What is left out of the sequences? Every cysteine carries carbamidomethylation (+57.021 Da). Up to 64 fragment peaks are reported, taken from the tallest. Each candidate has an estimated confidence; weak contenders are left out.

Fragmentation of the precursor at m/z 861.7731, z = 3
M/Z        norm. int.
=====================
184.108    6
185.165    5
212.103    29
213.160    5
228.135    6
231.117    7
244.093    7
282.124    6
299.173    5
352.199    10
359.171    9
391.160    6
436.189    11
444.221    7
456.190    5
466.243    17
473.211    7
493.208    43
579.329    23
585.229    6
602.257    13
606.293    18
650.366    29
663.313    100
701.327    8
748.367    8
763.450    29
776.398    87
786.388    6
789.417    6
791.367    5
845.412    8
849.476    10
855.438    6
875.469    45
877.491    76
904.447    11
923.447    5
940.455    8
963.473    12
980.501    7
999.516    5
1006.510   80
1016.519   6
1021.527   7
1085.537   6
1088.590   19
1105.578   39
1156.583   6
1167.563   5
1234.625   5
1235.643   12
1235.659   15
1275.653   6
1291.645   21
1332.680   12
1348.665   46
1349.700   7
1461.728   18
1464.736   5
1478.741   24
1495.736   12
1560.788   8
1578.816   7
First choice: TIHNIALNPNFGGEVMVIGLGCEK
Probability: 99%
Molecular formula: C113H183N31O34S2
Calculated mass: 2582.2985 Da
Share of listed intensity explained: 84%
Matched peaks: 184.108 -> NP-CO internal; 185.165 -> VI-CO internal; 212.103 -> NP internal; 213.160 -> VI internal; 228.135 -> NI internal; 231.117 -> VM internal; 244.093 -> GGE internal; 299.173 -> NIA internal; 352.199 -> b3; 359.171 -> PNF internal; 391.160 -> FGGE internal; 436.189 -> y3; 466.243 -> b4; 493.208 -> y4; 579.329 -> b5; 602.257 -> PNFGGE internal; 606.293 -> y5; 650.366 -> b6; 663.313 -> y6; 748.367 -> y14^2; 763.450 -> b7; 776.398 -> y7; 789.417 -> b15^2; 845.412 -> y16-NH3^2; 875.469 -> y8; 877.491 -> b8; 1006.510 -> y9; 1088.590 -> b10; 1105.578 -> y10; 1234.625 -> y11; 1235.659 -> b11; 1275.653 -> b12-NH3; 1291.645 -> y12; 1332.680 -> b13-NH3; 1348.665 -> y13; 1349.700 -> b13; 1461.728 -> b14-NH3; 1478.741 -> b14; 1495.736 -> y14; 1560.788 -> b15-NH3

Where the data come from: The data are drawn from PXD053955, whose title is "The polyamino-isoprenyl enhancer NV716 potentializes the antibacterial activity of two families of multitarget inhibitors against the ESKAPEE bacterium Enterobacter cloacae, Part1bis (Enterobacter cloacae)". Sample origin: Enterobacter cloacae. Sample details: strain: ATCC 23355; material: cell lysate; extract: streptavidin enrichment of click-labelled proteins. Digestion enzyme: trypsin. Note that the instrument was Q Exactive Plus. Fragment m/z values are singly charged equivalents where a charge could be assigned, and as recorded otherwise.